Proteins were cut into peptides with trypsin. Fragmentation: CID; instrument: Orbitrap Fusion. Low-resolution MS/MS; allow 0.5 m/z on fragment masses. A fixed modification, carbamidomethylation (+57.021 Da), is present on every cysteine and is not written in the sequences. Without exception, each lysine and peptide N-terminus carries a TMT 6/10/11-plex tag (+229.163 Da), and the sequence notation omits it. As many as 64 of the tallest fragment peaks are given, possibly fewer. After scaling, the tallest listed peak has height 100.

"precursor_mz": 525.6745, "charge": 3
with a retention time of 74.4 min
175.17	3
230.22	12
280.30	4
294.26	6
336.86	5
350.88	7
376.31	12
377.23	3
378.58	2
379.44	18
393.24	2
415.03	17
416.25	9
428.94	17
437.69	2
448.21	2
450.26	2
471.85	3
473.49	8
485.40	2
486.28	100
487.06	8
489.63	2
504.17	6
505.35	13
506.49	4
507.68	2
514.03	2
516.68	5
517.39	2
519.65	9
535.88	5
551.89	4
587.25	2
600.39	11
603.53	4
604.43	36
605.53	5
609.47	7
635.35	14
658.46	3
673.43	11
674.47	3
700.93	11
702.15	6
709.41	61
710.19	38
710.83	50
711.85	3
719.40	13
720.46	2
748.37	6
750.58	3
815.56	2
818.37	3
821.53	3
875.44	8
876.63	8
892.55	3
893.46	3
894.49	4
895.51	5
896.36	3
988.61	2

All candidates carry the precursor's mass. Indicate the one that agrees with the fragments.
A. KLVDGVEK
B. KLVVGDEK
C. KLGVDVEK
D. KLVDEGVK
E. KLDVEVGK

Answer: C
Matched b and y ions by option: 12 for A, 11 for B, 16 for C, 8 for D and 9 for E.

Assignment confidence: 99%
Identified fragments: 486.28 (b5++) | 604.43 (y3) | 379.44 (b3++) | 428.94 (b4++) | 505.35 (y2) | 719.40 (y4) | 376.31 (y1) | 600.39 (b7++) | 519.65 (precursor-H2O+++) | 875.44 (y6) | 350.88 (b2++) | 535.88 (b6++) | 605.53 (y3 isotope) | 506.49 (y2 isotope) | 377.23 (y1 isotope) | 720.46 (y4 isotope) | 988.61 (y7)